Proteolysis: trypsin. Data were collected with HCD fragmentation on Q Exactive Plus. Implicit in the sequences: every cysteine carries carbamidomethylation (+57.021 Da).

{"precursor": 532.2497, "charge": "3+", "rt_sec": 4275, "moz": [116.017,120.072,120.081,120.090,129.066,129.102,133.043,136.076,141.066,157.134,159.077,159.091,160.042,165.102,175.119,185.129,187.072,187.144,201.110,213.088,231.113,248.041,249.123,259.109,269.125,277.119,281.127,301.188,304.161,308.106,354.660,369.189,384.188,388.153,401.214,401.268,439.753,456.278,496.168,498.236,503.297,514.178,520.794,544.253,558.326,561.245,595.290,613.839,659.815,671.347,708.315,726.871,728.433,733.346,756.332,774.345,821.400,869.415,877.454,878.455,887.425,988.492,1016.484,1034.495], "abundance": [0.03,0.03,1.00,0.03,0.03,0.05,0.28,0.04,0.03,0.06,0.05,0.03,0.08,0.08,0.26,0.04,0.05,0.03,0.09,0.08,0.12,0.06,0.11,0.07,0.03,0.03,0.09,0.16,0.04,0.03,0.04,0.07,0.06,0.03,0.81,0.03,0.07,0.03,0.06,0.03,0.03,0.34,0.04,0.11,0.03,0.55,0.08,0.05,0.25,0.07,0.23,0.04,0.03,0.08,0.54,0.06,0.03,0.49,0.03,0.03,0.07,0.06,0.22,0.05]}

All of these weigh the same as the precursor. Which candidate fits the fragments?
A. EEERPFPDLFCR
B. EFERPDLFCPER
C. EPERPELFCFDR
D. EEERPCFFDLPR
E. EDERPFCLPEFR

B, EFERPDLFCPER.

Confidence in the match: confident, 99%
Ions assigned: imm F 120.081, imm C(cam) 133.043, y1 175.119, y3(2+) 201.110, internal-PD 213.088, a2 249.123, b2-H2O 259.109, b2 277.119, y4(2+) 281.127, y2 304.161, internal-FC 308.106, y5(2+) 354.660, internal-RPD 369.189, y3-NH3 384.188, b3-H2O 388.153, y3 401.214, b4-H2O 544.253, y4 561.245, y9(2+) 595.290, y10(2+) 659.815, y5 708.315, y11(2+) 733.346, b6-H2O 756.332, b6 774.345, y6 821.400, b7-H2O 869.415, b7 887.425, b8-H2O 1016.484, b8 1034.495